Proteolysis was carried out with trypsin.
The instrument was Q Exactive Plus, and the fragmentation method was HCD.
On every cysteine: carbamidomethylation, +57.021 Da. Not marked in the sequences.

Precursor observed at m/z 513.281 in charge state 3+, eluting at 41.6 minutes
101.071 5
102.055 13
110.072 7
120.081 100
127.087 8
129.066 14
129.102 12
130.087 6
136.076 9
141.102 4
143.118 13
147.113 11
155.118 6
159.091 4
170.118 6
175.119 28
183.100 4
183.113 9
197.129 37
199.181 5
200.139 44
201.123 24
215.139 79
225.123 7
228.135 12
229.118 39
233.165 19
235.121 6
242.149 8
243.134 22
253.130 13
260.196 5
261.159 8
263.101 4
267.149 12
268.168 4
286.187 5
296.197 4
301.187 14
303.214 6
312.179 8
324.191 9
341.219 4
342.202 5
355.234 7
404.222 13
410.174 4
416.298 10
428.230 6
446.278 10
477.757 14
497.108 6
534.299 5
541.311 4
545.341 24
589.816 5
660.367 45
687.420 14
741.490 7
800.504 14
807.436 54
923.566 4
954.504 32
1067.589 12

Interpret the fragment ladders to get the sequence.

Precursor record: m/z 513.281 | charge 3+ | neutral mass 1536.821 Da.

Reading from the C-terminal end, the y series starts at water plus a proton (19.018):
y1 175.119: +156.101 = R
y2 303.214: +128.095 = K
y3 416.298: +113.084 = L/I
y4 545.341: +129.043 = E
y5 660.367: +115.026 = D
y6 807.436: +147.069 = F
y7 954.504: +147.068 = F
y8 1067.589: +113.085 = L/I
Final y -> MH+: 470.24 = an unassigned stretch

b ions, from the N-terminus, starting at a proton (1.007):
b2 243.134: +242.127 = tentatively E + L/I, or K + N, order unknown
b3 342.202: +99.068 = V

b 342.202 plus y 1067.589 differs from the neutral mass plus two protons by 129.04 = E

Partial sequence: [gap 242.127]VELFFDELKR. I and L are not distinguished.

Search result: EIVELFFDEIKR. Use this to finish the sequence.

242.127: EI, 242.127 by calculation
The peptide's calculated mass is 1536.819 Da.

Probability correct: 0.99
Marked peaks:
a1	102.06
imm(F)	120.08
y1	175.12
y3-NH3++	200.14
int(VE-CO)	201.12
a2	215.14
b2-H2O	225.12
int(VE)	229.12
int(LF-CO)	233.17
b2	243.13
int(LF)	261.16
int(FD)	263.10
y2-NH3	286.19
y2	303.21
b3-H2O	324.19
b3	342.20
y6++	404.22
int(FFD)	410.17
y3	416.30
y7++	477.76
y8++	534.30
y4	545.34
y9-H2O++	589.82
y5	660.37
y6	807.44
y7	954.50
y8	1067.59